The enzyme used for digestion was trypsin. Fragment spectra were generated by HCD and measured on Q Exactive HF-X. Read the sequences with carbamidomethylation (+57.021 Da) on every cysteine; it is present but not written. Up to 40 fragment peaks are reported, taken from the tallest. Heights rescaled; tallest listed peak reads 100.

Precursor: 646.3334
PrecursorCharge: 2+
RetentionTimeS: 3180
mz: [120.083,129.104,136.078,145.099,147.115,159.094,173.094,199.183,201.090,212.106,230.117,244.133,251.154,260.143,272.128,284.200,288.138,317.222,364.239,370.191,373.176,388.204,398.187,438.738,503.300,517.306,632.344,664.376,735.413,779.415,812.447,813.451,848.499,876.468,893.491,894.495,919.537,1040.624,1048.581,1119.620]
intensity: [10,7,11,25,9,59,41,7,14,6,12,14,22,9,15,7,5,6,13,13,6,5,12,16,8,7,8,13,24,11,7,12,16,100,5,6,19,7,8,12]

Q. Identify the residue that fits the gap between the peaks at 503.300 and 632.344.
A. A residue mass of 129.043, that of glutamate (E), matches the observed gap of 129.044.

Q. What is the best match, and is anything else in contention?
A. {"GATWPFETINR": "confident"}

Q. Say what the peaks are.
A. 120.083: imm F, 159.094: imm W, 212.106: b3-H2O, 230.117: b3, 398.187: b4-H2O, 438.738: y7++, 503.300: y4, 632.344: y5, 779.415: y6, 876.468: y7
Looks chimeric with: TAAEALAFAEAVK/2 at m/z 646.36, with 147.115: y1, 173.094: b2, 244.133: b3, 317.222: y3, 373.176: b4, 517.306: y5, 664.376: y6, 735.413: y7, 848.499: y8, 919.537: y9, 1048.581: y10, 1119.620: y11